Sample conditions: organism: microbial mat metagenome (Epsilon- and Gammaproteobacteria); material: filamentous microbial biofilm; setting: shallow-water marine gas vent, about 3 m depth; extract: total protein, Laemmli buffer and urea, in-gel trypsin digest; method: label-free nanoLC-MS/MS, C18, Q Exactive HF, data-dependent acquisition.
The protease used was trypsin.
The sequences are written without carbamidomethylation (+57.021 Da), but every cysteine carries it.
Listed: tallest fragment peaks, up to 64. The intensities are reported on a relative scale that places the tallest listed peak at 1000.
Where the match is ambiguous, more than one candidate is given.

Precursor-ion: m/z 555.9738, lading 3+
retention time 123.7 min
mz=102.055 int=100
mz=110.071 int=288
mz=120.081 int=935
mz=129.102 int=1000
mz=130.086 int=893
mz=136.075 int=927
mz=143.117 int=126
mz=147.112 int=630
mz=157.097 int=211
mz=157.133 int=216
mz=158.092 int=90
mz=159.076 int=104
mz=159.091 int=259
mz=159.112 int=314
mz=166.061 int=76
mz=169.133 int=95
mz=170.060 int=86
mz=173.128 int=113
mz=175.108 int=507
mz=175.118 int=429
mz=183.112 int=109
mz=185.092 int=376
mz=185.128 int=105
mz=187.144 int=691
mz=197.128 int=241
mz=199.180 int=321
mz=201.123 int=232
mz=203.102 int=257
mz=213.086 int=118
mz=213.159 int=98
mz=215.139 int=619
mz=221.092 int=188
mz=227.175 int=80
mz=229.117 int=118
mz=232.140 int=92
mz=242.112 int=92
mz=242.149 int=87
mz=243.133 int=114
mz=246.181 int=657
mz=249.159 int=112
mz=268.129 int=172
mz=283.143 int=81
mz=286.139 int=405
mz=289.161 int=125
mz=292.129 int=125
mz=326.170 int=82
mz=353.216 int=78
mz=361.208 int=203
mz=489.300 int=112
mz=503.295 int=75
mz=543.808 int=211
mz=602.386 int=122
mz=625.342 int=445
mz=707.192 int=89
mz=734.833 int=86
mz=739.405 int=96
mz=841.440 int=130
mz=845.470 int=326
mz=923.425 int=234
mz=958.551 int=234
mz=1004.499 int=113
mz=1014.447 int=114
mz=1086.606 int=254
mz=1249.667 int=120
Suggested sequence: TTTLYGALNEIKDVK
Assignment confidence: 0.99
Competing matches: -
Modifications: none
Precursor mass error: +0.6 ppm
Explained intensity: 63%
Residues whose order the peaks leave open: T3-L4, G6-A7, N9-E10
Annotated peaks:
129.102  y1-H2O
136.075  imm. Y
130.086  y1-NH3
187.144  int(TL-CO)
246.181  y2
147.112  y1
215.139  int(TL)
175.108  a2
625.342  y11++
286.139  b3-H2O
185.092  b2-H2O
845.470  y7
203.102  b2
1086.606  y10
197.128  int(TL-H2O)
958.551  y8
157.133  int(AL-CO)
543.808  y10++
361.208  y3
221.092  int(YG)
292.129  int(YGA)
602.386  y5
1249.667  y11
243.133  int(EI)
489.300  y4
185.128  int(AL)
102.055  imm. E
242.149  int(GAL)